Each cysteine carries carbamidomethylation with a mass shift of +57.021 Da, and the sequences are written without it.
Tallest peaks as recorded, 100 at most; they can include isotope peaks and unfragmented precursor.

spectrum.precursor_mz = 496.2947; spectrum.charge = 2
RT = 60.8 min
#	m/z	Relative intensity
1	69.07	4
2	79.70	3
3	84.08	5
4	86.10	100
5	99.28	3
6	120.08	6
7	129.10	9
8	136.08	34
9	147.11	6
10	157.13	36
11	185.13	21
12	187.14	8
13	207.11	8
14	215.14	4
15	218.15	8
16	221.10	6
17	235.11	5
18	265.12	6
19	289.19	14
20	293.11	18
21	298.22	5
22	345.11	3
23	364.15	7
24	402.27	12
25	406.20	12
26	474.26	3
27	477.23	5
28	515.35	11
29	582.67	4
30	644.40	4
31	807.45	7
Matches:
1. IAYELLAAK, very high, 99%
Chemical formula: C47H78N10O13 | Calculated monoisotopic mass: 990.5750 Da | Error: -0.1 ppm | Explained intensity: 84% | Source protein: Immunoglobulin A1 protease (iga, Q97QP7) | Organism: Streptococcus pneumoniae | Measured neutral mass: 990.575 Da | Order taken from the database: I1-A2, Y3-E4
What each peak is:
147.11 y1
218.15 y2
289.19 y3
402.27 y4
515.35 y5
185.13 b2
477.23 b4
129.10 y1-18
157.13 a2
207.11 internal AY-28
235.11 internal AY
265.12 internal YE-28
293.11 internal YE
364.15 internal AYE
406.20 internal YEL
84.08 immonium K-17
86.10 immonium L/I
136.08 immonium Y

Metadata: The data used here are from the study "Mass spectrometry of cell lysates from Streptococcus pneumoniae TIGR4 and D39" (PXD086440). The study covers Streptococcus pneumoniae TIGR4 and Streptococcus pneumoniae D39. Cell lysates of Streptococcus pneumoniae strains TIGR4, a TIGR4 prp deletion mutant and D39 were fractionated by size-exclusion chromatography to identify an unknown protease. Protein bands from SDS-PAGE of the collected fractions were excised and identified by LC-MS/MS. The sample: strain: TIGR4; genotype: wild type; material: cell lysate; extract: size-exclusion fractions 4-5, >10 kDa, SDS-PAGE band. Proteolysis was carried out with trypsin. The spectra were recorded on Q Exactive HF.